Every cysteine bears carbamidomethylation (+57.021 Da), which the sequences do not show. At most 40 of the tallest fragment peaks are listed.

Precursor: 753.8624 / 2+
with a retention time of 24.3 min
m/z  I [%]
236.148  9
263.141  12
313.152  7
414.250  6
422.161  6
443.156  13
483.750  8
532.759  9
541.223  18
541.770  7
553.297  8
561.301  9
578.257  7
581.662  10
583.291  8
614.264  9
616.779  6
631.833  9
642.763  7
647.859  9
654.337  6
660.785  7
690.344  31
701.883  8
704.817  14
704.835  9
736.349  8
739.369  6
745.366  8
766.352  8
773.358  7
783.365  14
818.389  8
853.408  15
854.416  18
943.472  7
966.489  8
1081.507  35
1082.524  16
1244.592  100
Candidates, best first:
1. VYYDLYEEREK - confident, 99%
PTMs: none
Molecular formula: C69H99N15O23
Theoretical neutral mass: 1505.7038 Da
Matched intensity: 50%
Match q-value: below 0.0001
Source protein: 2-oxoglutarate dehydrogenase E1 component (sucA, Q57AX5)
Residues: 894-904
Species: Brucella abortus
Precursor neutral mass: 1505.710 Da
Residues the ladder does not order: V1-Y2, E8-K11
Matched peaks: 1244.592 y(9), 1081.507 y(8), 690.344 y(5), 541.223 b(4), 853.408 y(6), 263.141 b(2), 561.301 y(4), 532.759 y(8)-NH3²⁺, 483.750 y(7)²⁺, 966.489 y(7), 578.257 YEER internal, 414.250 y(3)-H2O

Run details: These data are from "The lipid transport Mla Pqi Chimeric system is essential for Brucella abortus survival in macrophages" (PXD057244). The sample was obtained from Brucella abortus. The sample: material: cell lysate; extract: Strep-tag affinity pull-down of MpcA (MagStrep XT beads). Digestion was done with trypsin. Recorded on timsTOF Pro.